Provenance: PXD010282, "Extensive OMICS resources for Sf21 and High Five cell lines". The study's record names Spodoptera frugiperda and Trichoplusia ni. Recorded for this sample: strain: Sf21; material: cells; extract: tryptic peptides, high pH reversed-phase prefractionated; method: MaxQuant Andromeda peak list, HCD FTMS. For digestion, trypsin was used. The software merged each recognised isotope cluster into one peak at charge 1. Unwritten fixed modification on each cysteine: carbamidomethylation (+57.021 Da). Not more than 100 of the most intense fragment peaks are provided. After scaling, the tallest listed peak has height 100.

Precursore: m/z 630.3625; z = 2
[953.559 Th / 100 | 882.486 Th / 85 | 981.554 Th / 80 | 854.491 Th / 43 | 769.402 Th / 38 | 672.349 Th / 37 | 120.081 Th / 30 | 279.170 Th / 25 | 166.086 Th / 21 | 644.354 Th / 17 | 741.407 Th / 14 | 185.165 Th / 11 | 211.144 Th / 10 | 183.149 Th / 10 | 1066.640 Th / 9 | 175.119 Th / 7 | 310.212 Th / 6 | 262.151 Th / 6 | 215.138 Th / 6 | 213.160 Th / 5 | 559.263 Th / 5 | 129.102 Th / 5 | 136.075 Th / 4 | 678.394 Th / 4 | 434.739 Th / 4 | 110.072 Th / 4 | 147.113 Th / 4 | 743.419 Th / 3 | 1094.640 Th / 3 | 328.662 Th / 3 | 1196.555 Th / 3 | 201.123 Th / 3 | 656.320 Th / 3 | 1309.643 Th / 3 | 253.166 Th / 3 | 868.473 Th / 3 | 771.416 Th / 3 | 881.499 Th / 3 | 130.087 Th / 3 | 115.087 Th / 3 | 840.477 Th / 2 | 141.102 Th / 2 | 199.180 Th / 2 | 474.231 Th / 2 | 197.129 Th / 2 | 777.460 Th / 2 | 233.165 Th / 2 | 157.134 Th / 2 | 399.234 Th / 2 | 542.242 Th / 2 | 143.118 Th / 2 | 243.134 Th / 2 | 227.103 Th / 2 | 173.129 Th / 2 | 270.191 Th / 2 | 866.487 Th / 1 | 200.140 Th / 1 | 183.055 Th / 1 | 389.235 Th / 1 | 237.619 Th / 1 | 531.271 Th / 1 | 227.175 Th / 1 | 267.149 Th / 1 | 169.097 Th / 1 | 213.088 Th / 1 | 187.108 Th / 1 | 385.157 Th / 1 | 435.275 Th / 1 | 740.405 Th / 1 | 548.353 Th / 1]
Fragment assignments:
- y1 +F, 166.086
- y2 +I, 279.170
- b2 +LR, 270.191
- b3 +E, 399.234
- b4 +C, 559.263
- b5 +L, 672.349
- b6 +P, 769.402
- b7 +L, 882.486
- b8 +V, 981.554
- b9 +I, 1094.640
- b2-17, 253.166
- b4-17, 542.242
- a4, 531.271
- a5, 644.354
- a6, 741.407
- a7, 854.491
- a8, 953.559
- a9, 1066.640
- int LP-28, 183.149
- int LV-28, 185.165
- int LP, 211.144
- int LV, 213.160
- int PLV, 310.212
- imm. F, 120.081
Likeliest peptide: LRECLPLVIF [secure, 99%]
Modifications: only the fixed ones
Theoretical neutral mass: 1258.7108 Da
Precursor error: -0.3 ppm
Matched intensity: 83%
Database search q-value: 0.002
Observed mass: 1258.710 Da
Specificity: one end was not made by the enzyme